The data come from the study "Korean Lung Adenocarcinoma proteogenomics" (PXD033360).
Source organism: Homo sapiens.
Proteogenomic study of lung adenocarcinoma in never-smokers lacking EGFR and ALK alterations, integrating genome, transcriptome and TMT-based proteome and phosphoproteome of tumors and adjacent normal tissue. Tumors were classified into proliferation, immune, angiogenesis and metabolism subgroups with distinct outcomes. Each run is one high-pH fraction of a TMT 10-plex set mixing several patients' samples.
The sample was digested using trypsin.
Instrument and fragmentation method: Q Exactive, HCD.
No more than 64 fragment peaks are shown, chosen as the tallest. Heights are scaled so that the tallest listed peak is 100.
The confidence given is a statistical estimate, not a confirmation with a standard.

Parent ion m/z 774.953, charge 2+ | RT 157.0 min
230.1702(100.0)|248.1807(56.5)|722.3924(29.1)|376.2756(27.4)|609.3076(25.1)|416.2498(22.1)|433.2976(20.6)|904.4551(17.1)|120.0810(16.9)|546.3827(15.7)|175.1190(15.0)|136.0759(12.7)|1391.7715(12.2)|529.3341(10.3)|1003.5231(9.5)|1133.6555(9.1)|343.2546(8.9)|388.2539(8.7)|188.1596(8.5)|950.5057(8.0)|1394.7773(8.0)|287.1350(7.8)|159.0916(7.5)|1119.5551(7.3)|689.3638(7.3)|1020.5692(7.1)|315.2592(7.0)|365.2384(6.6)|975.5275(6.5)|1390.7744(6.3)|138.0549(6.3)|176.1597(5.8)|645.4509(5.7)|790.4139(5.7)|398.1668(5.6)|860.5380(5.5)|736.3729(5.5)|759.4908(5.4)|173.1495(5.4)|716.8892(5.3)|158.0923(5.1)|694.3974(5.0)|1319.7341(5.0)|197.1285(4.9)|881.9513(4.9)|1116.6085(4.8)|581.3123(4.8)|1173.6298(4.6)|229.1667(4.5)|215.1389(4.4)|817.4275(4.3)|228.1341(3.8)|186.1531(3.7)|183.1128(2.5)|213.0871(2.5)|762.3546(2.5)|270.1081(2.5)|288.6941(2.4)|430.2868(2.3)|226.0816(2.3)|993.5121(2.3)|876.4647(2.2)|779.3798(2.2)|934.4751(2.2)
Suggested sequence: (tmt)-WLC(cam)TNVLGK(tmt) (very strong, 99%)
Modified residues: a TMT 6/10/11-plex tag on the N-terminus, carbamidomethylation on C3 and a TMT 6/10/11-plex tag on K9
Formula: C65[13C]8H119N15[15N]2O17S
Intensity explained: 47%
Bond coverage: 8 of 8
Observed mass: 1547.891 Da
Matched peaks:
230.17	cleaved tag
376.28	y1
416.25	b1
433.30	y2
904.46	b5
546.38	y3
529.33	b2
1003.52	b6
1133.66	y8
388.25	a1
159.09	imm(W)
689.36	b3
1020.57	y7
975.53	a6
645.45	y4
790.41	b4
860.54	y6
759.49	y5
1116.61	b7
1173.63	b8
876.46	a5